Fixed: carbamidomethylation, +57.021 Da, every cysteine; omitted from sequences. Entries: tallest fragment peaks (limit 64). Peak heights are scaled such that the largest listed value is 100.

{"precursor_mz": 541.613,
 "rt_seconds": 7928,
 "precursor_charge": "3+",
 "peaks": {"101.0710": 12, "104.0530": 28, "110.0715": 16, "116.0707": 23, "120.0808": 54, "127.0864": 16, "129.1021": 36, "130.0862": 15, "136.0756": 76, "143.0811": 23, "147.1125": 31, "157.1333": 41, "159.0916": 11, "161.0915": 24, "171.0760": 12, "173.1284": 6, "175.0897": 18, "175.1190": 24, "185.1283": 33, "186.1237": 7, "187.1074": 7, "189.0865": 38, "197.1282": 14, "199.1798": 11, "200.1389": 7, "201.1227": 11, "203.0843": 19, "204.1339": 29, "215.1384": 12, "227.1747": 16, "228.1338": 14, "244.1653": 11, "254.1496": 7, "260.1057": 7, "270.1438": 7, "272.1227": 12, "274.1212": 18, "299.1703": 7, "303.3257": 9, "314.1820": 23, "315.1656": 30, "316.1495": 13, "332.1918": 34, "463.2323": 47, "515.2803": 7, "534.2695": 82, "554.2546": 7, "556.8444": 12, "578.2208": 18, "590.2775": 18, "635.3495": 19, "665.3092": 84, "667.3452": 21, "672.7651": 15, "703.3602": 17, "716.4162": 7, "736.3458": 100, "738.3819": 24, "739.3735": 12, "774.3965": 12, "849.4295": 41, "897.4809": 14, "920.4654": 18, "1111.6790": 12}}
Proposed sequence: STTSVNLAIAMAMQGK (0.99)
Formula: C67H119N19O23S2 | Calculated mass: 1621.8168 Da | Matched intensity: 65% | Bonds covered: 12 of 15 | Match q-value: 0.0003 | Order not fixed by the main ion series: S1-T2, S4-N6
Marked peaks:
736.3458: y7
665.3092: y6
534.2695: y5
463.2323: y4
157.1333: LA-CO internal
849.4295: y8
189.0865: b2
129.1021: y1-H2O
332.1918: y3
185.1283: LA internal
147.1125: y1
315.1656: y3-NH3
204.1339: y2
104.0530: imm(M)
161.0915: a2
314.1820: y3-H2O
667.3452: y13(2+)
203.0843: AM internal
274.1212: AMA internal
175.0897: AM-CO internal
590.2775: b6
920.4654: y9
703.3602: b7
130.0862: y1-NH3
228.1338: NL internal
171.0760: b2-H2O
272.1227: b3-H2O
101.0710: imm(Q)
774.3965: b8
187.1074: y2-NH3
260.1057: MQ internal
186.1237: y2-H2O
299.1703: NLA internal
200.1389: NL-CO internal

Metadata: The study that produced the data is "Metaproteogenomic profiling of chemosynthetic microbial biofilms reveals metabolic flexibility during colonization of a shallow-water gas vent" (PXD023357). The sample: organism: microbial mat metagenome (Epsilon- and Gammaproteobacteria); material: filamentous microbial biofilm; setting: shallow-water marine gas vent, about 3 m depth; extract: total protein, Laemmli buffer and urea, in-gel trypsin digest; method: label-free nanoLC-MS/MS, C18, Q Exactive HF, data-dependent acquisition. enzyme=trypsin.